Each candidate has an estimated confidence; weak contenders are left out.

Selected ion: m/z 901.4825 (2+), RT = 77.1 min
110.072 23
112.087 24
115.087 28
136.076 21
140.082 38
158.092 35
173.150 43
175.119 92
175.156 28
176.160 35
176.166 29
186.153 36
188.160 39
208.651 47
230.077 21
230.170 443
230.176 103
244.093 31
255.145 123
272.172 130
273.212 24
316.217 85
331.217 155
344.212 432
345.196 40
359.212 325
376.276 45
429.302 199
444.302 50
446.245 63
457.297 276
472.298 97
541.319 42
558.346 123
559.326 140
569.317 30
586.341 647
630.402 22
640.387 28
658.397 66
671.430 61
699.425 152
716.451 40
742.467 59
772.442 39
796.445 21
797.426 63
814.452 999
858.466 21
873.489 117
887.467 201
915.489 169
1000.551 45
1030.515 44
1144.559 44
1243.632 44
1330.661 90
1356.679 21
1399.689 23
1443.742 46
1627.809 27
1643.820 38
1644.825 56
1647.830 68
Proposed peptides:
1. [TMT6plex]-EISVNDLNESSIPR - 0.99
Chemical formula: C73[13C]4H129N20[15N]O28 | Mass error: +4.7 ppm | Protein's organism: Homo sapiens | Observed mass: 1800.950 Da | Stretches of unproven order: N8-E9, S11-I12
Fragment ions:
ion	m/z
imm. R-NH3	112.087
y1-NH3	158.092
y1	175.119
cleaved tag	230.170
y2-NH3	255.145
y2	272.172
a1	331.217
b1	359.212
a2	444.302
b2	472.298
b3-H2O	541.319
b3	559.326
a4	630.402
b4-H2O	640.387
b4	658.397
b5	772.442
b6	887.467
y8	915.489
b7	1000.551
y9	1030.515
y10	1144.559
b9	1243.632
b10	1330.661
b11-H2O	1399.689
y13	1443.742

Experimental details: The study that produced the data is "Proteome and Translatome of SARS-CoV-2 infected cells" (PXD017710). Derived from Homo sapiens. Protease: trypsin. Instrument: Q Exactive HF (fragmentation by HCD).